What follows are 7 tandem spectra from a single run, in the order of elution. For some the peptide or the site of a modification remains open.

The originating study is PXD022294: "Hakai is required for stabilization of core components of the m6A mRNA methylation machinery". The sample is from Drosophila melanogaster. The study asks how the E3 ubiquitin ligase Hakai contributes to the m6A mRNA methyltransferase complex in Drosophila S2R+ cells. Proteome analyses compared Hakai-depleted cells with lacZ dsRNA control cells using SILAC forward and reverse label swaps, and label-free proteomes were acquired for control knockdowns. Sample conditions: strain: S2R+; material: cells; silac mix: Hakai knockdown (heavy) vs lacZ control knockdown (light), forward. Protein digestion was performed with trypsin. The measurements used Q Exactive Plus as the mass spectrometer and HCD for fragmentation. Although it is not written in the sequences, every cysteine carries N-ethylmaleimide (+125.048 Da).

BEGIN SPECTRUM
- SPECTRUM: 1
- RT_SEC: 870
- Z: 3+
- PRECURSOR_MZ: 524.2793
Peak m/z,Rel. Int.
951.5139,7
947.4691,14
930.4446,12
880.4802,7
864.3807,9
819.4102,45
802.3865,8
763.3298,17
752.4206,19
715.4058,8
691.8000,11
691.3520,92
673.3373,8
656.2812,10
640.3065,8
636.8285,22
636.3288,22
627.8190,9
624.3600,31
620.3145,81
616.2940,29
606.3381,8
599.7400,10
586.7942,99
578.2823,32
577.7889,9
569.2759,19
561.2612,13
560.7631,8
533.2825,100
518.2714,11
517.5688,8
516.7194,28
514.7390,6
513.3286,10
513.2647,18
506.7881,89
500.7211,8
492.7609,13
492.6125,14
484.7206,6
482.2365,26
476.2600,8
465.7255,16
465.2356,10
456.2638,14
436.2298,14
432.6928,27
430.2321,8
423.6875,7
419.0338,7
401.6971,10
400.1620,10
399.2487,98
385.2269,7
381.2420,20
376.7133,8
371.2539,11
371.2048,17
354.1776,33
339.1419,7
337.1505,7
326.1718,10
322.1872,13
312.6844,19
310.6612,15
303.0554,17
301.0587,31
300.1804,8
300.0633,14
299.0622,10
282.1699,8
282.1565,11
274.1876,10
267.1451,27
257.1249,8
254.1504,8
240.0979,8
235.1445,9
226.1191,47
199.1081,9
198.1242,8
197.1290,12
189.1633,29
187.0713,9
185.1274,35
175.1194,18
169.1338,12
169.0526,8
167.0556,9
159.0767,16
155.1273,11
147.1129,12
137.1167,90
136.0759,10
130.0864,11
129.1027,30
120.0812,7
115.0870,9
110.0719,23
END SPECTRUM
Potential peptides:
#1 K(+8)YVPQQQASPNHR(+10), 99%
Cleavages seen: 10 of 12
Source protein: choline-phosphate cytidylyltransferase (Pcyt1, Q7K4C7)
Position in protein: 135-147
Protein's organism: Drosophila melanogaster
Fragment matches:
533.2825 → y4
586.7942 → y10^2
399.2487 → b3
691.3520 → y6
620.3145 → y5
226.1191 → internal PQ
819.4102 → y7
185.1274 → y1
354.1776 → internal PQQ
578.2823 → y10-NH3^2
624.3600 → b5
267.1451 → y4^2
482.2365 → internal PQQQ
110.0719 → imm H
636.8285 → y11^2 iso1
636.3288 → y11^2
381.2420 → b3-H2O
752.4206 → b6
312.6844 → b5^2
465.7255 → y8-NH3^2
159.0767 → internal AS
310.6612 → y5^2
436.2298 → y3
947.4691 → y8
322.1872 → y2
169.1338 → internal VP-CO
197.1290 → internal VP
930.4446 → y8-NH3
371.2539 → a3
518.2714 → prec-H2O^3
401.6971 → y7-NH3^2
136.0759 → imm Y
465.2356 → y8-H2O^2
627.8190 → y11-NH3^2
577.7889 → y10-H2O^2
300.1804 → b2
198.1242 → internal PQ-CO
802.3865 → y7-NH3
476.2600 → b8^2
376.7133 → b6^2
282.1699 → b2-H2O
673.3373 → y6-H2O
257.1249 → internal QQ
640.3065 → internal PQQQAS
951.5139 → b8
880.4802 → b7

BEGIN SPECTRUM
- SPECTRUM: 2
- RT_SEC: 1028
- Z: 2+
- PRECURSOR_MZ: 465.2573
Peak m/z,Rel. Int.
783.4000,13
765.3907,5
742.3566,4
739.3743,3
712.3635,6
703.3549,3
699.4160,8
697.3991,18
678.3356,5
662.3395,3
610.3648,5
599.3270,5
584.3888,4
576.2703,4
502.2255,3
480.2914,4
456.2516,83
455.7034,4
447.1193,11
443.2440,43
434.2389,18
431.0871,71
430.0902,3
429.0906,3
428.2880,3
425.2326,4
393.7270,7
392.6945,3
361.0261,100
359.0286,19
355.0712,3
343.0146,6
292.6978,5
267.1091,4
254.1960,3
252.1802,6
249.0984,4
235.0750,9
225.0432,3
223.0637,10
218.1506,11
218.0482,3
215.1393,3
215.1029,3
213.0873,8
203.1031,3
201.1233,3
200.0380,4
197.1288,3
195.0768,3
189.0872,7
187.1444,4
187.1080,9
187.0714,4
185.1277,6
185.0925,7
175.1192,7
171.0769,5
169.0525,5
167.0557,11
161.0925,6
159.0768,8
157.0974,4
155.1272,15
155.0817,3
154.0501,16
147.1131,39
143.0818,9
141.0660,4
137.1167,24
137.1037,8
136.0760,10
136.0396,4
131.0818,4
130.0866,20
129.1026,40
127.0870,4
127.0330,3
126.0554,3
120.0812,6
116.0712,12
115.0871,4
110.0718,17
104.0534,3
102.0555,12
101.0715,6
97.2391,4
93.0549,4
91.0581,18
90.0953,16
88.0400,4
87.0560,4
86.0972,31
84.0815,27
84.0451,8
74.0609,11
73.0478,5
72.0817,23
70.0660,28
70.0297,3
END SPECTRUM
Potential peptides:
#1 (ac)-TSDRPLAK, 90%
Cleavages seen: 6 of 7
Fragment matches:
456.2516 → prec-H2O^2
129.1026 → y1-H2O
147.1131 → y1
86.0972 → imm L/I
70.0660 → imm P
84.0815 → imm K-NH3
130.0866 → y1-NH3
783.4000 → b7
116.0712 → a1
74.0609 → imm T
218.1506 → y2
213.0873 → b2-H2O
699.4160 → y6
393.7270 → y7^2
712.3635 → b6
292.6978 → y5^2
765.3907 → b7-H2O
584.3888 → y5
88.0400 → imm D
428.2880 → y4
203.1031 → a2
201.1233 → y2-NH3
502.2255 → b4

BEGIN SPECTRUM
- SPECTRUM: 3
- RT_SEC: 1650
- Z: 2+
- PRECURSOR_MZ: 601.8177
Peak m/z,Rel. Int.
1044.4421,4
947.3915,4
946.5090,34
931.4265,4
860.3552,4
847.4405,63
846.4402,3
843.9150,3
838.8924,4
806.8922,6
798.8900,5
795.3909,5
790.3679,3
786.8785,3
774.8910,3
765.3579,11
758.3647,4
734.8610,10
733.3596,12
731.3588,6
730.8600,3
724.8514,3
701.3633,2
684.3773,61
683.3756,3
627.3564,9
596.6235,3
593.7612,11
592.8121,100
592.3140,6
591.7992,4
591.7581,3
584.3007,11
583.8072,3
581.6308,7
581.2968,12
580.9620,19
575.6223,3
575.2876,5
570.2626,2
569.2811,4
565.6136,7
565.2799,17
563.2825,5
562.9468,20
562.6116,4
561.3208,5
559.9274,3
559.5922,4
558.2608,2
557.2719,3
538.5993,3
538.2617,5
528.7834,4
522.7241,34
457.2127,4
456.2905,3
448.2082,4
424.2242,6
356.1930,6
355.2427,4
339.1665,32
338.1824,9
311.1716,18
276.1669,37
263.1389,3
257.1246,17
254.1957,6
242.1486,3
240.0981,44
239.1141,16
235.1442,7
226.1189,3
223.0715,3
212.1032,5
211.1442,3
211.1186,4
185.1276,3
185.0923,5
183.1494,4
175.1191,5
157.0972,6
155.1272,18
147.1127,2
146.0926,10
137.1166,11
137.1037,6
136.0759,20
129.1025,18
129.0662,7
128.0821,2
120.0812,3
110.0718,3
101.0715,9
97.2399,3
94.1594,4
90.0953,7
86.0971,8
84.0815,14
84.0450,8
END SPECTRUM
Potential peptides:
#1 QQVYGGNTTVK(+8), 99%
Cleavages seen: 8 of 10
Source protein: U4/U6 small nuclear ribonucleoprotein Prp31 (Prp31, Q9VUM1)
Position in protein: 439-449
Protein's organism: Drosophila melanogaster
Fragment matches:
592.8121 → prec-H2O^2
847.4405 → y8
684.3773 → y7
240.0981 → b2-NH3
946.5090 → y9
339.1665 → b3-NH3
136.0759 → imm Y
155.1272 → y1
257.1246 → b2
239.1141 → b2-H2O
137.1166 → y1-H2O
338.1824 → b3-H2O
101.0715 → a1
627.3564 → y6
84.0450 → imm Q-NH3
235.1442 → internal VY-CO
356.1930 → b3
424.2242 → y8^2
254.1957 → y2
355.2427 → y3
931.4265 → b9-H2O
528.7834 → y10-H2O^2
263.1389 → internal VY
456.2905 → y4

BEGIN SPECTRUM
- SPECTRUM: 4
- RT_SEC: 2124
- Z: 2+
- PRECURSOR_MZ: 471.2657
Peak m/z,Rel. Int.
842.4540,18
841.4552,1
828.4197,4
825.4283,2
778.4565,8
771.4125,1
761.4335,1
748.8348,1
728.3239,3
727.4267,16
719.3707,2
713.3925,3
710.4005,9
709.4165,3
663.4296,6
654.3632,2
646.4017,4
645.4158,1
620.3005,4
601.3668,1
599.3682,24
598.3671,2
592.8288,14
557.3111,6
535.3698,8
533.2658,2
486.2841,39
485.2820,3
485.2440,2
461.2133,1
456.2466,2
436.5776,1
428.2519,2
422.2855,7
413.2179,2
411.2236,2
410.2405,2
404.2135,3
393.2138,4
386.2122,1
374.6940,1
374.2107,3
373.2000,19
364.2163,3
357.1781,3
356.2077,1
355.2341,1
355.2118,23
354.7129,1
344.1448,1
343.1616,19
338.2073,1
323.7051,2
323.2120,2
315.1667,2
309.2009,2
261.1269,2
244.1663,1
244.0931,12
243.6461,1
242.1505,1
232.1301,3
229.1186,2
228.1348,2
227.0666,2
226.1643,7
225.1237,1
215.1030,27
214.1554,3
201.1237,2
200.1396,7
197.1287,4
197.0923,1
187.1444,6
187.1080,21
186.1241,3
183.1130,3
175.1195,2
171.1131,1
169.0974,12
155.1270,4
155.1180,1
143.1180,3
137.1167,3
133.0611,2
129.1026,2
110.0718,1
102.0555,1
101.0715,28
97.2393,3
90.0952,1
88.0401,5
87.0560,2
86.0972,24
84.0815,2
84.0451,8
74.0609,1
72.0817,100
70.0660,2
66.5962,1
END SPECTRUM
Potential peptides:
#1 VDQIIM(ox)AK(+8), 99%
Cleavages seen: 7 of 7
Source protein: T-complex protein 1 subunit theta (CCT8, Q7K3J0)
Position in protein: 522-529
Protein's organism: Drosophila melanogaster
Fragment matches:
72.0817 → imm V
486.2841 → y4
101.0715 → imm Q
215.1030 → b2
599.3682 → y5
86.0972 → imm L/I
187.1080 → a2
343.1616 → b3
373.2000 → y3
842.4540 → y7
727.4267 → y6
244.0931 → internal DQ
710.4005 → y6-NH3
778.4565 → y7-CH4SO
535.3698 → y5-CH4SO
84.0451 → imm Q-NH3
422.2855 → y4-CH4SO
226.1643 → y2
663.4296 → y6-CH4SO
88.0401 → imm D
155.1270 → y1
214.1554 → internal QI-CO
364.2163 → y6^2
357.1781 → internal DQI
374.2107 → internal IIM(ox)
137.1167 → y1-H2O
309.2009 → y3-CH4SO
825.4283 → y7-NH3
315.1667 → a3
261.1269 → internal IM(ox)
456.2466 → b4
428.2519 → a4
413.2179 → y7-NH3^2
243.6461 → y4^2
242.1505 → internal QI
355.2341 → internal QII
197.0923 → b2-H2O

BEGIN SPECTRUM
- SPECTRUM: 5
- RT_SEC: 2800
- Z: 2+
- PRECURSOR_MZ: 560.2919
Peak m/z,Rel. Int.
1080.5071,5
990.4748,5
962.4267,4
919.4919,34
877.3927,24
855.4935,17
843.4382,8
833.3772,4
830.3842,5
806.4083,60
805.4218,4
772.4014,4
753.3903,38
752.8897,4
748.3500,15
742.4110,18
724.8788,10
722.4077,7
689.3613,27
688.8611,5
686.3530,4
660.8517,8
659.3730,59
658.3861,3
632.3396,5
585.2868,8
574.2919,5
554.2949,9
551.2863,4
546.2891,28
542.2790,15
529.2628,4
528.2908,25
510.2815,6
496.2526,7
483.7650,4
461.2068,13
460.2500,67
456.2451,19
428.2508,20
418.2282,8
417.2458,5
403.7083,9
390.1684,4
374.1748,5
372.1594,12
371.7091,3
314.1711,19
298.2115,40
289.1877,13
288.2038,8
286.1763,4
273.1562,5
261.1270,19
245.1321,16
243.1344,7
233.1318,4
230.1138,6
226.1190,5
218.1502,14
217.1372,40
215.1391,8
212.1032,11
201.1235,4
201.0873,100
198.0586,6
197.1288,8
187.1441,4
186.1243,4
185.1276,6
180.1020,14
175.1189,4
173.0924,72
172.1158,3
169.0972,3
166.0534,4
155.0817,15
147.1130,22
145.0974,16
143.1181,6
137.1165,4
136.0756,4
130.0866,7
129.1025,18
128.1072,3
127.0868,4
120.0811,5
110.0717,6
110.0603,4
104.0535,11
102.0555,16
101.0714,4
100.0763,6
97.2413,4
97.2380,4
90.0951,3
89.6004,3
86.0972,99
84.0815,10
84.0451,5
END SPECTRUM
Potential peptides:
#1 AEIM(ox)LQQ(deam)AAK, 80%
#2 AEIM(ox)LQ(deam)QAAK, 15%
Fragment matches, taking the likeliest candidate:
201.0873 → b2
86.0972 → imm L/I
173.0924 → a2
460.2500 → y8^2
806.4083 → y7
659.3730 → y6
919.4919 → y8
546.2891 → y5
528.2908 → prec-CH4SO^2
147.1130 → y1
428.2508 → y8-CH4SO^2
261.1270 → internal IM(ox)
314.1711 → b3
742.4110 → y7-CH4SO
129.1025 → y1-H2O
855.4935 → y8-CH4SO
102.0555 → imm E
218.1502 → y2
289.1877 → y3
461.2068 → b4
372.1594 → internal EIM(ox)-H2O
104.0535 → imm M
84.0815 → imm K-NH3
403.7083 → y7^2
418.2282 → y4
215.1391 → internal EI-CO
243.1344 → internal EI
130.0866 → y1-NH3
574.2919 → b5
84.0451 → imm E-H2O
101.0714 → imm Q
529.2628 → y5-NH3
390.1684 → internal EIM(ox)
551.2863 → prec-H2O^2
233.1318 → internal IM(ox)-CO
286.1763 → a3
201.1235 → y2-NH3
371.7091 → y7-CH4SO^2

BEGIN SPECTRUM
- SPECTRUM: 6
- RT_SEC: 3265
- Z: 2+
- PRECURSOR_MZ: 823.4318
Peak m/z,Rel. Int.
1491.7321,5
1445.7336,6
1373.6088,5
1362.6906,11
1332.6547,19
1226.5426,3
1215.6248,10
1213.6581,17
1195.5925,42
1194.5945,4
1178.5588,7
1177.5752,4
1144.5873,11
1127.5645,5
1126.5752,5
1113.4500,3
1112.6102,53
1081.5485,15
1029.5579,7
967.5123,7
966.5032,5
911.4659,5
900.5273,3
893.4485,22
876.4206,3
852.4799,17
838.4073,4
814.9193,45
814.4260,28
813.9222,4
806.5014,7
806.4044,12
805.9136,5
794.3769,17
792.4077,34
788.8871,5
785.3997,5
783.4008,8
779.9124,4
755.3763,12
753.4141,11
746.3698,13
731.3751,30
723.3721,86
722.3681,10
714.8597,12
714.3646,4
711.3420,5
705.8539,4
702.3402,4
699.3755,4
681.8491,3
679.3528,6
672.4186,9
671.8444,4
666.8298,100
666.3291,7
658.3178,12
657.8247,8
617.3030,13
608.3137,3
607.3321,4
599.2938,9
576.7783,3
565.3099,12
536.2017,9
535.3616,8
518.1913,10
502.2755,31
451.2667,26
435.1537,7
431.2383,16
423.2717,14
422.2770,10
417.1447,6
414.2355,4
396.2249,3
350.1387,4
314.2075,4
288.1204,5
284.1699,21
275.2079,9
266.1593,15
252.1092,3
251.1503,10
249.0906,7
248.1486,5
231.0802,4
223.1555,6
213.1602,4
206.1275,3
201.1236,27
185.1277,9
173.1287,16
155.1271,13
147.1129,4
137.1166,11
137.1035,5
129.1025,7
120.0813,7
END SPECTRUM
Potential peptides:
#1 SILHNNDVK(+8)DAFEK(+8), 99%
Cleavages seen: 13 of 13
Fragment matches:
666.8298 → y11^2
723.3721 → y12^2
814.9193 → prec-NH3^2
1195.5925 → y10
502.2755 → y4
814.4260 → prec-H2O^2
201.1236 → b2
451.2667 → b4
893.4485 → b8
284.1699 → y2
1332.6547 → y11
794.3769 → b7
852.4799 → y7
173.1287 → a2
431.2383 → y3
1081.5485 → y9
266.1593 → y2-H2O
423.2717 → a4
746.3698 → b13^2
617.3030 → y5
155.1271 → y1
565.3099 → b5
714.8597 → y12-NH3^2
658.3178 → y11-NH3^2
1362.6906 → b12
1144.5873 → b10
753.4141 → y6
137.1166 → y1-H2O
1215.6248 → b11
251.1503 → internal LH
599.2938 → y5-H2O
657.8247 → y11-H2O^2
120.0813 → imm F
1029.5579 → b9
967.5123 → y8
1178.5588 → y10-NH3
1445.7336 → y12
223.1555 → internal LH-CO
679.3528 → b6
1127.5645 → b10-NH3
1491.7321 → b13
1126.5752 → b10-H2O
314.2075 → b3
714.3646 → y12-H2O^2
779.9124 → y13^2
1177.5752 → y10-H2O
681.8491 → b12^2
876.4206 → b8-NH3
252.1092 → internal HN
608.3137 → b11^2

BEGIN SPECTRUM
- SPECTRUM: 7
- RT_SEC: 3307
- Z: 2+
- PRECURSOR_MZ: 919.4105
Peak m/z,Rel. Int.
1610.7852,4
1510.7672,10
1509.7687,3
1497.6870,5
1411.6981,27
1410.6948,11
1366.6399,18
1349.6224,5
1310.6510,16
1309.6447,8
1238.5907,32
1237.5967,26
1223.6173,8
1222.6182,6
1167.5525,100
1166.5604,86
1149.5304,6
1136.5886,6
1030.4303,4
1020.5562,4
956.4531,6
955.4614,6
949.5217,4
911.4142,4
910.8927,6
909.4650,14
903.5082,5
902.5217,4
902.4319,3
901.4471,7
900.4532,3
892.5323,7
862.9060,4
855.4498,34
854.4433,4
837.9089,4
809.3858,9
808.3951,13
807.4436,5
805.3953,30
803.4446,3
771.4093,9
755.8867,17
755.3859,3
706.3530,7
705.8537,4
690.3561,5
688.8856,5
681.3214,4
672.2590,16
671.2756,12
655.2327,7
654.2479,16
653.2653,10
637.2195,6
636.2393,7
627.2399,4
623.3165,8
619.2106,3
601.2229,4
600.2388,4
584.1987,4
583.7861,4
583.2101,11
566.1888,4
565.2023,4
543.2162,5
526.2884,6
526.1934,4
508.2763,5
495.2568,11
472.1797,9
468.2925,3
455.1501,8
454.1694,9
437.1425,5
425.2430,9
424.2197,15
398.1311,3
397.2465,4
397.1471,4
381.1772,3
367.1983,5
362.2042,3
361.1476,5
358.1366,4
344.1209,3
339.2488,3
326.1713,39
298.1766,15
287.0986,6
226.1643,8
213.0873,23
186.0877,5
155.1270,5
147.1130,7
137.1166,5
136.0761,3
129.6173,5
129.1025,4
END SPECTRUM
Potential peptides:
#1 GGGDGQQ(deam)APNFGQQAGGYK, 95%
Cleavages seen: 12 of 18
Source protein: Heat shock protein 68 (Hsp68, O97125)
Position in protein: 609-627
Protein's organism: Drosophila melanogaster
Fragment matches:
1166.5604 → y11
1238.5907 → y12 iso1
1237.5967 → y12
1366.6399 → y13
654.2479 → b8-H2O
672.2590 → b8
424.2197 → y4
808.3951 → y8
495.2568 → y5
583.2101 → b7-H2O
454.1694 → b6-H2O
472.1797 → b6
455.1501 → b6-NH3
623.3165 → y6
147.1130 → y1
655.2327 → b8-NH3
1149.5304 → y11-NH3
955.4614 → y9
287.0986 → b4
910.8927 → prec-NH3^2
1349.6224 → y13-NH3
186.0877 → internal AGG
367.1983 → y3
584.1987 → b7-NH3
358.1366 → internal GDGQ
601.2229 → b7
583.7861 → y11^2
129.1025 → y1-H2O
1030.4303 → b11
344.1209 → b5
136.0761 → imm Y